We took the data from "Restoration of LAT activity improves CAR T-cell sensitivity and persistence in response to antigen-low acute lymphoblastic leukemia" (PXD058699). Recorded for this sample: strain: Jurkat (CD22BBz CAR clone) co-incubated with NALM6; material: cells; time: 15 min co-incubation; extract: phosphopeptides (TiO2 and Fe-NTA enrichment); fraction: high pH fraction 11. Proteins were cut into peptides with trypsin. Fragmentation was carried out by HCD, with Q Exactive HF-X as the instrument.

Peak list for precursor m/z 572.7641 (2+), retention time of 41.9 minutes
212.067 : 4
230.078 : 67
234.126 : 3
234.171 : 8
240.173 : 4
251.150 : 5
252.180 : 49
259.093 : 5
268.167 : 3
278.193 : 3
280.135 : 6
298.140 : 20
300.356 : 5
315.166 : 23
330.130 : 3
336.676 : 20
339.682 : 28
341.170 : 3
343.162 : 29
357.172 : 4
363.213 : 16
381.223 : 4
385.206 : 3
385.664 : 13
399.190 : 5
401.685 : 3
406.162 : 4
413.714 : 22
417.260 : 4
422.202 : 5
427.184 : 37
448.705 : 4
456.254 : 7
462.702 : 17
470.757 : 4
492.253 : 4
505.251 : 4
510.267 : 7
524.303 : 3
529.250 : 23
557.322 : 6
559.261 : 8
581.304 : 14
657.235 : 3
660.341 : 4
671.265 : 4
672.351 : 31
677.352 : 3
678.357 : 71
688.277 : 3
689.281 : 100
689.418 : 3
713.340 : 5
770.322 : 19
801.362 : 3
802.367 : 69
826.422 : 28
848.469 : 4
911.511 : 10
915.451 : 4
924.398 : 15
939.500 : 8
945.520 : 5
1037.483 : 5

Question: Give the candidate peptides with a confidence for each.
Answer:
1. DGGLIC[+57.0215]TSC[+57.0215]R[+6.0201] | 99%

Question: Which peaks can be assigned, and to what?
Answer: 212.067 b3-H2O, 230.078 b3, 315.166 a4, 341.170 y2, 343.162 b4, 401.685 y6++, 529.250 y4, 671.265 y5-H2O, 689.281 y5, 802.367 y6, 915.451 y7

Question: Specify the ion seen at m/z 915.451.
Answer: Ion: y7. m/z: 915.451. Corresponds to the last 7 residues (LICTSCR), charge 1+.